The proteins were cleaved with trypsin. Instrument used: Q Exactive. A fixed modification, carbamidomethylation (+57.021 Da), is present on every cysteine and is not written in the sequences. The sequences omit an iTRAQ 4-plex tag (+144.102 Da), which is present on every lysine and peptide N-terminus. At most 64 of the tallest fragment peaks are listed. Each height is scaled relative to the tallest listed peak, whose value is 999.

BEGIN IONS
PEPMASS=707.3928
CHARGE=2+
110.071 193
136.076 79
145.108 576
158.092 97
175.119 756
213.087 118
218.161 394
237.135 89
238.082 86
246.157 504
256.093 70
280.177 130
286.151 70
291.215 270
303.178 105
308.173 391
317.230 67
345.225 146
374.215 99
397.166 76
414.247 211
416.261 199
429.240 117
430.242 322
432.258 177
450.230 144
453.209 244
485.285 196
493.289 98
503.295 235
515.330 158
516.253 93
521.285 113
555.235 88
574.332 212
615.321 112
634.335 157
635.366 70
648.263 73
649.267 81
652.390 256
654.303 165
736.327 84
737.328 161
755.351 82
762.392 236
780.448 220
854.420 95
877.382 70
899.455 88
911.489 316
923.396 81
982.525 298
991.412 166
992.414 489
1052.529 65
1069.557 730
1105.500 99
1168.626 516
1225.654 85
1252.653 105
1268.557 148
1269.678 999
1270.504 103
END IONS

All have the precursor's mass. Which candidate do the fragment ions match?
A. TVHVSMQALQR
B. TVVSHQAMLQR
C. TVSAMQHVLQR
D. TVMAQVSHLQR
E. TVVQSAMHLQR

Chosen: C (TVSAMQHVLQR). The matched b and y ions number 7 for A, 7 for B, 18 for C, 7 for D and 7 for E.

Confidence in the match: 0.99
Assigned peaks: y1 = 175.119, y2 = 303.178, y3 = 416.261, y4 = 515.330, y5 = 652.390, y6 = 780.448, y7 = 911.489, y8 = 982.525, y9 = 1069.557, y10 = 1168.626, b1 = 246.157, b2 = 345.225, b3 = 432.258, b4 = 503.295, b5 = 634.335, b6 = 762.392, b7 = 899.455, b7 2+ = 450.230, y1-NH3 = 158.092, y2-NH3 = 286.151, y5-NH3 = 635.366, y9-NH3 = 1052.529, b3-H2O = 414.247, b4-H2O = 485.285, a1 = 218.161, a2 = 317.230, int. HV = 237.135, int. MQH = 397.166, immonium H = 110.071, cleaved tag = 145.108